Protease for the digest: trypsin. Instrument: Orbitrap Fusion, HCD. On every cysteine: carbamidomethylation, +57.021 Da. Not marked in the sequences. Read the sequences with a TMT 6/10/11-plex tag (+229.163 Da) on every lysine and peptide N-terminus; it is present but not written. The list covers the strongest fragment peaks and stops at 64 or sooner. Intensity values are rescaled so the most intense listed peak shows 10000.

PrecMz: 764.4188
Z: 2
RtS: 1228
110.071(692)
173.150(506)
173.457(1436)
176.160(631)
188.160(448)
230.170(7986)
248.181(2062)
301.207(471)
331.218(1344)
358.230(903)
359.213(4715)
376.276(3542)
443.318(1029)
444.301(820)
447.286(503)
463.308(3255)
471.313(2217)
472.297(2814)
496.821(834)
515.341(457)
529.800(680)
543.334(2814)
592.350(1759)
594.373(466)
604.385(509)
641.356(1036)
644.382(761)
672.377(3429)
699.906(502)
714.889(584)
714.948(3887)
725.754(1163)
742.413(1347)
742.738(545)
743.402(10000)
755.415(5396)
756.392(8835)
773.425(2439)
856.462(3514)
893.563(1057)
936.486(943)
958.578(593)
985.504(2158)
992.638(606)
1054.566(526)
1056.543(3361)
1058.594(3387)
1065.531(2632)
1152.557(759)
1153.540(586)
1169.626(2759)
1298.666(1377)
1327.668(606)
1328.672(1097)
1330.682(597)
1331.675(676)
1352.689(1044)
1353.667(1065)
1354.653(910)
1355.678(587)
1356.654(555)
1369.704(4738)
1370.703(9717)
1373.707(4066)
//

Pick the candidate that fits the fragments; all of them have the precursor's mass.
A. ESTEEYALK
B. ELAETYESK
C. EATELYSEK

Choice B, ELAETYESK. Count of matched b and y ions: 4 for A, 16 for B and 8 for C.

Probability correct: 0.99
Annotation: {"230.170": "whole tag", "331.218": "a1", "359.213": "b1", "376.276": "y1", "444.301": "a2", "463.308": "y2", "472.297": "b2", "515.341": "a3", "543.334": "b3", "592.350": "y3", "644.382": "a4", "672.377": "b4", "755.415": "y4", "773.425": "b5", "856.462": "y5", "936.486": "b6", "985.504": "y6", "1056.543": "y7", "1065.531": "b7", "1152.557": "b8", "1169.626": "y8"}